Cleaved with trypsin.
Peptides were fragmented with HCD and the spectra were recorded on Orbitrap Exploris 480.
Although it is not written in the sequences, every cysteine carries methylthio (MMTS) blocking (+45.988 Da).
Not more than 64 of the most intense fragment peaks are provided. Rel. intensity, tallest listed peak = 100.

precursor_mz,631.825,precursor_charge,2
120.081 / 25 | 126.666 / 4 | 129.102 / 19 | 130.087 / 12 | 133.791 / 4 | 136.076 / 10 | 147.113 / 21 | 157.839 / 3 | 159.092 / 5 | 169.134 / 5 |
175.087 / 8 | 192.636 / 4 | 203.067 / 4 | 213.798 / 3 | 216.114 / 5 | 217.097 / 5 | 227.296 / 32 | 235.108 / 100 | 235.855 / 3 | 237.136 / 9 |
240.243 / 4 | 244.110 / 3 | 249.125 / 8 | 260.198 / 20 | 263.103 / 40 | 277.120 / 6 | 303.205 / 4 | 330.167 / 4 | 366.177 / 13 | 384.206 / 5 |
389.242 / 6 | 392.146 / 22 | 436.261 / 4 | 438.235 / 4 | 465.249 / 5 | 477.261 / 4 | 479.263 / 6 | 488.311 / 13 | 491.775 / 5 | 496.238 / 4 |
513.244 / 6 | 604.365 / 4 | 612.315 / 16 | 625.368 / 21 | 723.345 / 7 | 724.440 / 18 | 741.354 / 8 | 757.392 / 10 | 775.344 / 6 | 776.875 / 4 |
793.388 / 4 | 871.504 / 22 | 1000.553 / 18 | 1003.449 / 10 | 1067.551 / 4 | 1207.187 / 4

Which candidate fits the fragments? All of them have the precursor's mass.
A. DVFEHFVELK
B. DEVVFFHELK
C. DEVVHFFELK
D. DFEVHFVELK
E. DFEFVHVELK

E

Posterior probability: 99%
Peak assignments: 235.11 -> a2, 263.10 -> b2, 120.08 -> F immonium, 392.15 -> b3, 871.50 -> y7, 147.11 -> y1, 625.37 -> y5, 260.20 -> y2, 129.10 -> y1-H2O, 1000.55 -> y8, 724.44 -> y6, 488.31 -> y4, 366.18 -> HVE internal, 130.09 -> y1-NH3, 1003.45 -> b8, 237.14 -> VH internal, 249.13 -> FE-CO internal, 775.34 -> b6, 277.12 -> FE internal, 479.26 -> HVEL internal, 513.24 -> EFVH internal, 389.24 -> y3, 384.21 -> FVH internal, 465.25 -> VHVE internal, 491.78 -> y8-H2O^2, 436.26 -> y7^2